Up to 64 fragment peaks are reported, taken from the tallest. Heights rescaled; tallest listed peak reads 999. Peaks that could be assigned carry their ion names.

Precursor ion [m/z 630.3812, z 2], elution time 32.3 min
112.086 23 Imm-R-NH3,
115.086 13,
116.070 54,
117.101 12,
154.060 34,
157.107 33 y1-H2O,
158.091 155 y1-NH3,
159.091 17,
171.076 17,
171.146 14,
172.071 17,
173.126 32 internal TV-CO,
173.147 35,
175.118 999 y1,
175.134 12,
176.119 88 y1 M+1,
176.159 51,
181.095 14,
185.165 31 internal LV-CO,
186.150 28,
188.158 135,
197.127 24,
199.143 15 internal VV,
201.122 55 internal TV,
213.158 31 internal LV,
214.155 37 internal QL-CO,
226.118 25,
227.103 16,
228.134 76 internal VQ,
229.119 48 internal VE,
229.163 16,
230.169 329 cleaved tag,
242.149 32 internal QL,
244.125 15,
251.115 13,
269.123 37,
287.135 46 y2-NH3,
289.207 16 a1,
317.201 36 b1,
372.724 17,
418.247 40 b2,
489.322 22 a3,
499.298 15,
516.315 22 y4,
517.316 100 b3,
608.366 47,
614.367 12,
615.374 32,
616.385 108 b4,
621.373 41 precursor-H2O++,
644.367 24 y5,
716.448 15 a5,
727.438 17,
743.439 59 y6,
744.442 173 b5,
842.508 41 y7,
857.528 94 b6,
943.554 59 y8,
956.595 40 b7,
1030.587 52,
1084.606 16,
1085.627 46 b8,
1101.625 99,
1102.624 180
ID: (+229.16)-STVVQLVER (almost certain, 99%)
Calculated monoisotopic mass: 1258.7448 Da | Intensity explained: 73% | Cleavages seen: 8 of 8 | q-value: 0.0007 | Precursor neutral mass: 1258.748 Da | Residues whose order the peaks leave open: none

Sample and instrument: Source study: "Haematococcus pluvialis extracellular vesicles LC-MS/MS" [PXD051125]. Recorded for this sample: organism: Haematococcus pluvialis; material: extracellular vesicles from culture medium; treatment: high light (350 µmol/m2/s) and sodium acetate (45 mM) stress; extract: exosome protein extraction kit, tryptic peptides; method: TMT labelling, HPLC fractionation, LC-MS/MS. The proteins underwent trypsin digestion.